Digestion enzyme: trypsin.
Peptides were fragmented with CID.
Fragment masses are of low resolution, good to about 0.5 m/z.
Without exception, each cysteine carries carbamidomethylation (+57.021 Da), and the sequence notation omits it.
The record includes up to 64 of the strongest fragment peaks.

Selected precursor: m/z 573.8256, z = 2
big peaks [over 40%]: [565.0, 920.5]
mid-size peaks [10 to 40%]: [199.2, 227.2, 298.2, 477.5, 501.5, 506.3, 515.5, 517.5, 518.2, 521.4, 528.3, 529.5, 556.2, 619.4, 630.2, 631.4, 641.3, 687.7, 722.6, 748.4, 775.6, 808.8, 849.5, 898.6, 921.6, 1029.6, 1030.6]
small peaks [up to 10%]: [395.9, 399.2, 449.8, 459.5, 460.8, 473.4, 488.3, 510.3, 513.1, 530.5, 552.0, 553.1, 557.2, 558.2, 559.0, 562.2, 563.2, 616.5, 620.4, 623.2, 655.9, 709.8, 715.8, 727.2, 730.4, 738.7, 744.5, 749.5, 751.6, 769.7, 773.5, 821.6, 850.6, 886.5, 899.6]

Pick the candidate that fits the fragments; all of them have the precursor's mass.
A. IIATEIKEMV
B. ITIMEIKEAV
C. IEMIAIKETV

The answer is A, IIATEIKEMV. Matched b and y ions: 17 for A, 5 for B and 5 for C.

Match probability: 99%
Fragment matches:
199.2 → a2
227.2 → b2
298.2 → b3
399.2 → b4
449.8 → b8++
460.8 → y8++
488.3 → y4-H2O
506.3 → y4
510.3 → b5-H2O
515.5 → b9++
517.5 → y9++
528.3 → b5
565.0 → prec-H2O++
619.4 → y5
620.4 → y5 iso1
641.3 → b6
730.4 → y6-H2O
748.4 → y6
751.6 → b7-H2O
769.7 → b7
849.5 → y7
850.6 → y7 iso1
898.6 → b8
899.6 → b8 iso1
920.5 → y8
921.6 → y8 iso1
1029.6 → b9
1030.6 → b9 iso1